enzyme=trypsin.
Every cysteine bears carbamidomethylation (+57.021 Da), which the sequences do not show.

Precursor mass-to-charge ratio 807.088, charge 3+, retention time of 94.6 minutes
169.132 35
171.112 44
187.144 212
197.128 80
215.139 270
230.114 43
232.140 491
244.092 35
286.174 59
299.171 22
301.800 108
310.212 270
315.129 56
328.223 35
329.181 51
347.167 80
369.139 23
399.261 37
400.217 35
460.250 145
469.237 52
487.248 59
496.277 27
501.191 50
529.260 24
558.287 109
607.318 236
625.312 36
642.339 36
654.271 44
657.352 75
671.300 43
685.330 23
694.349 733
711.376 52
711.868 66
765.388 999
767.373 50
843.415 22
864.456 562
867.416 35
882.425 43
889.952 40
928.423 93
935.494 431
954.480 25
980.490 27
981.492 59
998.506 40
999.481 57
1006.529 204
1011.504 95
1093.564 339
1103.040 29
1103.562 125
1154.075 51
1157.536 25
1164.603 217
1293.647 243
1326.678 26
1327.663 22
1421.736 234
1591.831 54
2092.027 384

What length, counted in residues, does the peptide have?
24 residues.

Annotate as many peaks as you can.
- y2, 232.140
- y3, 347.167
- y4, 460.250
- y5, 607.318
- y6, 694.349
- y7, 765.388
- y8, 864.456
- y9, 935.494
- y10, 1006.529
- y11, 1093.564
- y12, 1164.603
- y13, 1293.647
- y14, 1421.736
- y14 2+, 711.376
- y16, 1591.831
- y21, 2092.027
- b2, 215.139
- b3, 328.223
- b4, 399.261
- b6, 642.339
- b10, 998.506
- b13, 1326.678
- b20 2+, 980.490
- b2-H2O, 197.128
- b3-H2O, 310.212
- b5-NH3, 496.277
- b6-NH3, 625.312
- b9-NH3, 882.425
- b10-NH3, 981.492
- a2, 187.144
- internal-AV, 171.112
- internal-ASA, 230.114
- internal-NE, 244.092
- internal-TIA, 286.174
- internal-IAN, 299.171
- internal-ANE, 315.129
- internal-KEA, 329.181
- internal-TIAN, 400.217

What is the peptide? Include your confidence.
LTIANEADAVKEASAAVASFIN(deam)GR
Reliability: very high, 99%

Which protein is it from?
Elongation factor 3 (SMACR_03040, A0A8S8ZNZ7), residues 20 to 43.

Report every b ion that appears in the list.
b2, b3, b4, b6, b10, b13 and b20.

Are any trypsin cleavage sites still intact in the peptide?
Cleavage did not occur after K11; the total is 1.